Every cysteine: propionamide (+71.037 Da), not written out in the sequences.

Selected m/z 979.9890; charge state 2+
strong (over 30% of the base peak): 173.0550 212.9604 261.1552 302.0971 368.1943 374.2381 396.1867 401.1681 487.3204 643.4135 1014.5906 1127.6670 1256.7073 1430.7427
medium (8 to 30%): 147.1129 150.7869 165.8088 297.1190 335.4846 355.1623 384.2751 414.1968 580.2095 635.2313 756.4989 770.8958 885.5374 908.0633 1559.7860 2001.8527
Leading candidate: GDEVQCEIEELGVIINK
Assignment confidence: 0.99
Alternatives: none close
Formula: C83H139N21O31S; Theoretical neutral mass: 1957.9667 Da; Precursor mass error: -1.6 ppm; Bonds covered: 14 of 16; Neutral mass: 1957.963 Da
Annotation:
147.1129: y1
261.1552: y2
374.2381: y3
487.3204: y4
643.4135: y6
756.4989: y7
885.5374: y8
1014.5906: y9
1127.6670: y10
1256.7073: y11
1430.7427: y12
173.0550: b2
302.0971: b3
401.1681: b4
770.8958: y13-H2O^2+

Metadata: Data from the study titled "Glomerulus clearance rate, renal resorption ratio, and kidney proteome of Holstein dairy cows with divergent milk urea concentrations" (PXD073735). The sample material stems from Bos taurus. Sample conditions: strain: German Holstein; material: kidney cortex and medulla; medium: total mixed ration, 15% crude protein. Cleaved with trypsin. Which instrument? Q Exactive HF.